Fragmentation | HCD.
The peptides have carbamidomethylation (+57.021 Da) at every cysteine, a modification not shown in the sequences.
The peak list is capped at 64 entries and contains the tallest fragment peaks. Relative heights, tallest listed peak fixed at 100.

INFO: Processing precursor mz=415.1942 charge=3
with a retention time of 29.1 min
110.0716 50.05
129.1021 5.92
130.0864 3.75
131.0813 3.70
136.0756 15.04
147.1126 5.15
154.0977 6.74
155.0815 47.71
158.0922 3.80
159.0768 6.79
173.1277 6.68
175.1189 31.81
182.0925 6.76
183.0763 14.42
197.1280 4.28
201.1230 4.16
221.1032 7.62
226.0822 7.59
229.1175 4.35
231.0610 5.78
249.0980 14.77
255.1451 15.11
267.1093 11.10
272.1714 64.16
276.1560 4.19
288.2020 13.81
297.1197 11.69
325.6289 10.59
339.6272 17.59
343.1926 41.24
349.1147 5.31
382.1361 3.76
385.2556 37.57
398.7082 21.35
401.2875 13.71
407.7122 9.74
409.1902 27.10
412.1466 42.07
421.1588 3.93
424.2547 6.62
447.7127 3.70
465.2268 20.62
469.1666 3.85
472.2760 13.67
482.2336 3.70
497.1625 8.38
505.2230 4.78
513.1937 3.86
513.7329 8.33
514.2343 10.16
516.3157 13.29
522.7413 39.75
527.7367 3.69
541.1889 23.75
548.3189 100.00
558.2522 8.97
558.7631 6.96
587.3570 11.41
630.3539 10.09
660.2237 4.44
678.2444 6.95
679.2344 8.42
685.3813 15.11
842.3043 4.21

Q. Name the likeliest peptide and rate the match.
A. QADDEHYIPR (prob. 0.99)

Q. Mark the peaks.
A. 110.0716 is immonium H | 136.0756 is immonium Y | 158.0922 is y1-NH3 | 175.1189 is y1 | 182.0925 is b2-H2O | 183.0763 is b2-NH3 | 231.0610 is internal DD | 249.0980 is internal EH-H2O | 255.1451 is y2-NH3 | 267.1093 is internal EH | 272.1714 is y2 | 297.1197 is b3-H2O | 339.6272 is b6-H2O++ | 343.1926 is y5++ | 382.1361 is internal DEH | 385.2556 is y3 | 398.7082 is y6-H2O++ | 407.7122 is y6++ | 409.1902 is precursor-H2O+++ | 412.1466 is b4-H2O | 421.1588 is b7-H2O++ | 465.2268 is y7++ | 497.1625 is internal DDEH | 513.7329 is y8-H2O++ | 514.2343 is y8-H2O++ isotope | 522.7413 is y8++ | 541.1889 is b5-H2O | 548.3189 is y4 | 678.2444 is b6-H2O | 679.2344 is b6-NH3 | 685.3813 is y5